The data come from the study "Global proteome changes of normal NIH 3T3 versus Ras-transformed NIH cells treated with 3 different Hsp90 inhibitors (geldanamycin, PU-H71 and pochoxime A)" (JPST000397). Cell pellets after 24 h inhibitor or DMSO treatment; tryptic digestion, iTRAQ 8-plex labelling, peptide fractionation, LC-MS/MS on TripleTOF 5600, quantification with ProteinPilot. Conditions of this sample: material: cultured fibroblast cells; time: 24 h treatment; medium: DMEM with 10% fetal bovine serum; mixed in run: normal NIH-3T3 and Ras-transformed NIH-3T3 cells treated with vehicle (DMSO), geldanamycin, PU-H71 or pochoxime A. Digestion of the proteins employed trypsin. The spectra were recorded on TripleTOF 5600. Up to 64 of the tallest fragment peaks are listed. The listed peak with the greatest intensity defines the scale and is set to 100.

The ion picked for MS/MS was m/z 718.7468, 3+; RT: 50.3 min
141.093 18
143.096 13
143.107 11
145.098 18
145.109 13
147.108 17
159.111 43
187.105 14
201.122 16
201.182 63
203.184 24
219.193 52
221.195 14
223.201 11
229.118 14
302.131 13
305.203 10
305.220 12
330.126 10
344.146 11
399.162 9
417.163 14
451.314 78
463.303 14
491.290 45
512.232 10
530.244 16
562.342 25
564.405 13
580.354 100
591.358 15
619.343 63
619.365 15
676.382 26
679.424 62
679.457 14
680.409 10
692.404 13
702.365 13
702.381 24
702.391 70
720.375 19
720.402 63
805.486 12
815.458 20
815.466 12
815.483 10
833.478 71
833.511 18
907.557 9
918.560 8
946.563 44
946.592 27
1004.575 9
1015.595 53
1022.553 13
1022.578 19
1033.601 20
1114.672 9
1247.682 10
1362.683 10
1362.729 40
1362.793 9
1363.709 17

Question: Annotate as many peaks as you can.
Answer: 451.314 [y1 +K[+304.2054]]; 580.354 [y2 +E]; 679.424 [y3 +V]; 907.557 [y5 +DL]; 1022.578 [y6 +D]; 491.290 [b1 +[+304.2054]-W]; 619.343 [b2 +Q]; 720.402 [b3 +T]; 833.478 [b4 +L]; 946.563 [b5 +L]; 1033.601 [b6 +S]; 1247.682 [b8 +VD]; 1362.729 [b9 +D]; 562.342 [y2-H2O]; 1004.575 [y6-H2O]; 702.391 [b3-H2O]; 815.466 [b4-H2O]; 1015.595 [b6-H2O]; 1114.672 [b7-H2O]; 463.303 [a1]; 591.358 [a2]; 692.404 [a3]; 805.486 [a4]; 159.111 [int SV-CO]; 187.105 [int SV]; 201.122 [int LS]; 229.118 [int DL]; 302.131 [int SVD]; 330.126 [int VDD]; 344.146 [int DDL]

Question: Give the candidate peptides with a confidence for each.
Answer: [+304.2054]-WQTLLSVDDLVEK[+304.2054]
Estimated confidence: 0.99

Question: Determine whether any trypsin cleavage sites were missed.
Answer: There are none.

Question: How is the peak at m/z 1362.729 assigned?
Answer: The ion b9 accounts for m/z 1362.729: the first 9 residues (WQTLLSVDD), charge 1+.

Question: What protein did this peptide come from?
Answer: N-acetylglucosamine-6-sulfatase (Gns, Q8BFR4), residues 285 to 297.

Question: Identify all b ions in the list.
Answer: b1, b2, b3, b4, b5, b6, b8 and b9.